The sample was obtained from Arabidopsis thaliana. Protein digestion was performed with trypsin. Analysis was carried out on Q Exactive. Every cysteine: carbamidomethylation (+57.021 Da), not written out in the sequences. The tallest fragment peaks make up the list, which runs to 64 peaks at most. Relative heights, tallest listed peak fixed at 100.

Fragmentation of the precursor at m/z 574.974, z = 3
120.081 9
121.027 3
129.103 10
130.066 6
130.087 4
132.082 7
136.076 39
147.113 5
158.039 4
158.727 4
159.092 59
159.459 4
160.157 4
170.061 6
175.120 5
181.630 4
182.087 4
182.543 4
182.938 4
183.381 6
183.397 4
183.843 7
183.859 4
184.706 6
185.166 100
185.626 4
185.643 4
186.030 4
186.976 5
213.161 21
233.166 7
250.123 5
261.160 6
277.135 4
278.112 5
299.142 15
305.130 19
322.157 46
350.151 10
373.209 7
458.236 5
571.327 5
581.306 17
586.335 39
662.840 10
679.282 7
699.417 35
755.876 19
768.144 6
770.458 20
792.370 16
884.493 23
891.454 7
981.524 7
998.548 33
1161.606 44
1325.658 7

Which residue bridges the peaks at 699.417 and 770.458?
gap=71.041; residue=alanine (A); residue mass=71.037

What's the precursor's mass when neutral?
Neutral mass = 3 × (m/z − 1.00728) = 1721.900 Da.

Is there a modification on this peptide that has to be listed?
No, there is none to report.

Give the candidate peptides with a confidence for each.
#1 LVWYYNNALGRPEK - confident, 99%

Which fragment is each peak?
ion	m/z
y1	147.113
y3	373.209
y5	586.335
y6	699.417
y7	770.458
y8	884.493
y9	998.548
y10	1161.606
y10^2	581.306
y11^2	662.840
y12^2	755.876
b2	213.161
y1-18	129.103
y1-17	130.087
y2-17^2	130.066
y9-17	981.524
a2	185.166
int YN	278.112
int WY-28	322.157
int WY	350.151
immonium Y	136.076
immonium W	159.092

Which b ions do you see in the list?
b2.